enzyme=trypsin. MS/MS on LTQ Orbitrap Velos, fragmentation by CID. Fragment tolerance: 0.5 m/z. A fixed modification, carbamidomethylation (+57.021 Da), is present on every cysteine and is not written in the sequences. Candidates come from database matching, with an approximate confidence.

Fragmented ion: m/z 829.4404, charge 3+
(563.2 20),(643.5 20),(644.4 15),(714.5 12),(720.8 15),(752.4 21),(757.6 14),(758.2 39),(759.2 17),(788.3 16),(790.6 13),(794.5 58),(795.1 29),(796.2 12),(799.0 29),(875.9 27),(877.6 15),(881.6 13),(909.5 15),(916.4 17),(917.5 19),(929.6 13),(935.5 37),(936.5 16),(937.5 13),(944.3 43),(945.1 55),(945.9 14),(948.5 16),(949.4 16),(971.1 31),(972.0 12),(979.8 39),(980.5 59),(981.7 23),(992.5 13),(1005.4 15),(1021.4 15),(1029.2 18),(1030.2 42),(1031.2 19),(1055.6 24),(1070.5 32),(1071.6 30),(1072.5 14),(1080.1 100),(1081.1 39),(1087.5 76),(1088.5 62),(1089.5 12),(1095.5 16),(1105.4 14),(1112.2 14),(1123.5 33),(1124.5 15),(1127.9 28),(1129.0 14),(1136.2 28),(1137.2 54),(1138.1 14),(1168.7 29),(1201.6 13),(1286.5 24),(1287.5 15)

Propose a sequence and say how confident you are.
* TLITVAHTDGNYLGNSWHEILK(+4) (prob. 0.99)

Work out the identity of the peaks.
mz,ion
643.5,y5+
916.4,y7+
1030.2,y8+
1087.5,y9+
875.9,y15++
944.3,y16++
979.8,y17++
1080.1,y19++
758.2,y20+++
1123.5,b11+
1286.5,b12+
1055.6,b19++
1112.2,b20++
1168.7,b21++
1031.2,y8+ M+1
1088.5,y9+ M+1
1124.5,b11+ M+1
1287.5,b12+ M+1

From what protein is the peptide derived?
Brefeldin A-inhibited guanine nucleotide-exchange protein 1 (ARFGEF1, Q9Y6D6), residues 1028 to 1049 (other genes whose proteins hold it: 1).

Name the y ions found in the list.
y5, y7, y8, y9, y15, y16, y17, y19 and y20.

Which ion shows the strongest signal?
The ion y19++ accounts for m/z 1080.1: the last 19 residues (TVAHTDGNYLGNSWHEILK), charge 2+.

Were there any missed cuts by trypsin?
No.